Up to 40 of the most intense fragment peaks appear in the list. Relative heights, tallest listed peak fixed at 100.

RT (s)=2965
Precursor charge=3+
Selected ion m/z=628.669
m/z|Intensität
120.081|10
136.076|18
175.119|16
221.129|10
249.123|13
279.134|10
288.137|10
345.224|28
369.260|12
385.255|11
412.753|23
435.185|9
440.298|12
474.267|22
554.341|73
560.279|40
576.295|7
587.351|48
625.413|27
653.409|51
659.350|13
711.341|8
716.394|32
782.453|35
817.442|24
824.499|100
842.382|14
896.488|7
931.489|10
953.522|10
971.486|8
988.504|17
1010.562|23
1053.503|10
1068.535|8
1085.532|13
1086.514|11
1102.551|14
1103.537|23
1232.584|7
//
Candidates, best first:
#1 RLVANVENGNTELEGLR (firm, 99%)
PTMs: none
Elemental formula: C78H134N26O28
Calculated monoisotopic mass: 1882.9861 Da
Intensity explained: 56%
Cleavages seen: 13 of 16
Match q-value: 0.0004
Measured neutral mass: 1882.985 Da
Residues whose order the peaks leave open: R1-V3, G15-L16
Matched peaks: 175.119 y1, 345.224 y3, 369.260 b3, 440.298 b4, 474.267 y4, 554.341 b5, 576.295 b11-NH3 2+, 587.351 y5, 625.413 a6, 653.409 b6, 716.394 y6, 782.453 b7, 817.442 y7, 896.488 b8, 931.489 y8, 953.522 b9, 971.486 y9-NH3, 988.504 y9, 1085.532 y10-NH3, 1102.551 y10

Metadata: Enzyme: trypsin. Tandem mass spectra were obtained on Q Exactive by means of HCD fragmentation.